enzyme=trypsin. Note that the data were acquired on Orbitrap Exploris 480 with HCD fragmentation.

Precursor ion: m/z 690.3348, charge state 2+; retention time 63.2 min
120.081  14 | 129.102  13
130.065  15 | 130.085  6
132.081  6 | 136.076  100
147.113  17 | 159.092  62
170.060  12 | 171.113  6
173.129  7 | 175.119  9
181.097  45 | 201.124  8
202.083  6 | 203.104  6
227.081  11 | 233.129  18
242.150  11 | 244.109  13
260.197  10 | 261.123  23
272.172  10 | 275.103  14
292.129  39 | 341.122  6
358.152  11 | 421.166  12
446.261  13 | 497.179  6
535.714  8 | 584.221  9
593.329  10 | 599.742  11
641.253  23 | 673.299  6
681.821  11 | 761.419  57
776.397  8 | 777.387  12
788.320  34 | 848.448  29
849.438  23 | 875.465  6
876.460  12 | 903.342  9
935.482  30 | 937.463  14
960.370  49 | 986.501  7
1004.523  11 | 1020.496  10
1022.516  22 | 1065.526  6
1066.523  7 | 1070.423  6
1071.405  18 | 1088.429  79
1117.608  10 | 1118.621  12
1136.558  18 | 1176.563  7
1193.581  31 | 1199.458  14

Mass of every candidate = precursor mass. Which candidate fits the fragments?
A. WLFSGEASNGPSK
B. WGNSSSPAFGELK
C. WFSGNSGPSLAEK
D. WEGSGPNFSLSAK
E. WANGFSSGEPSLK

The answer is B. Matched b and y ions by option: 2 for A, 12 for B, 2 for C, 2 for D and 3 for E.

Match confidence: almost certain, 99%
Annotated peaks:
- F immonium, 120.081
- y1-H2O, 129.102
- y1-NH3, 130.085
- y1, 147.113
- W immonium, 159.092
- b2, 244.109
- y2, 260.197
- b3-NH3, 341.122
- b3, 358.152
- y4, 446.261
- y5, 593.329
- prec-NH3++, 681.821
- y7, 761.419
- y8, 848.448
- y9, 935.482
- y10, 1022.516
- y11, 1136.558
- y12-NH3, 1176.563
- y12, 1193.581
Apparently also in the isolation window: YQQGDFGYC[+45.9877]PR, 2+, precursor 690.28. Ions: y1 175.119, y2 272.172, b2 292.129, y3 421.166, y5 641.253, y6 788.320, y8 960.370, y9 1088.429